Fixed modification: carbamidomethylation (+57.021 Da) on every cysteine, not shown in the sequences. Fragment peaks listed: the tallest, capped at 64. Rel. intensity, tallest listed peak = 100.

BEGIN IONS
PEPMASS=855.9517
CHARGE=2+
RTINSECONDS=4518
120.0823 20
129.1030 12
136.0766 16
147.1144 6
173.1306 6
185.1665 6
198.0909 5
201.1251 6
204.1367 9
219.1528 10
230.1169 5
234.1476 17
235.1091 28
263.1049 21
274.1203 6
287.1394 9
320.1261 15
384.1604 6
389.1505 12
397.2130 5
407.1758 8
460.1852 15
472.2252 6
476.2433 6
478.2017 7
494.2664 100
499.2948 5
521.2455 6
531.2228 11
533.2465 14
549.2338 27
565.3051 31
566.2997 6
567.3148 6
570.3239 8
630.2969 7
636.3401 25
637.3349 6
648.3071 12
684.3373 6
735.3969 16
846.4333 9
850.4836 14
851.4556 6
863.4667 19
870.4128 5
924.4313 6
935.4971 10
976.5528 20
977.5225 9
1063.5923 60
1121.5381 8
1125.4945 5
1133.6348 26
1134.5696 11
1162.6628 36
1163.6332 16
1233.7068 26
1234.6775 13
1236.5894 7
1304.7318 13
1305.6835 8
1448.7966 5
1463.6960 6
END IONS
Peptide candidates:
1. DFGSAAVSLQVAAPYSK | 99%
PTMs: none | Formula: C77H119N19O25 | Intensity explained: 68% | Bond coverage: 14 of 16 | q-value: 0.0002 | Protein match: CD276 antigen (CD276, Q5ZPR3) | Species: Homo sapiens | Stretches of unproven order: D1-F2, Q10-V11
Interpreted peaks: 147.1144 = y1, 234.1476 = y2, 397.2130 = y3, 494.2664 = y4, 565.3051 = y5, 636.3401 = y6, 863.4667 = y8, 976.5528 = y9, 1063.5923 = y10, 1162.6628 = y11, 1233.7068 = y12, 1304.7318 = y13, 1448.7966 = y15, 263.1049 = b2, 320.1261 = b3, 478.2017 = b5, 549.2338 = b6, 648.3071 = b7, 129.1030 = y1-H2O, 846.4333 = y8-NH3, 389.1505 = b4-H2O, 460.1852 = b5-H2O, 531.2228 = b6-H2O, 630.2969 = b7-H2O, 235.1091 = a2, 173.1306 = int(SL-CO), 201.1251 = int(SL), 230.1169 = int(SAA), 287.1394 = int(GSAA), 120.0823 = imm(F), 136.0766 = imm(Y)

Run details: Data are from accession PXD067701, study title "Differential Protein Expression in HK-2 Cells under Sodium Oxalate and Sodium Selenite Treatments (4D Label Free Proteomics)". The sample was taken from Homo sapiens. Sample conditions: strain: HK-2; material: cells. Protein digestion was performed with trypsin. Instrument: Q Exactive, HCD.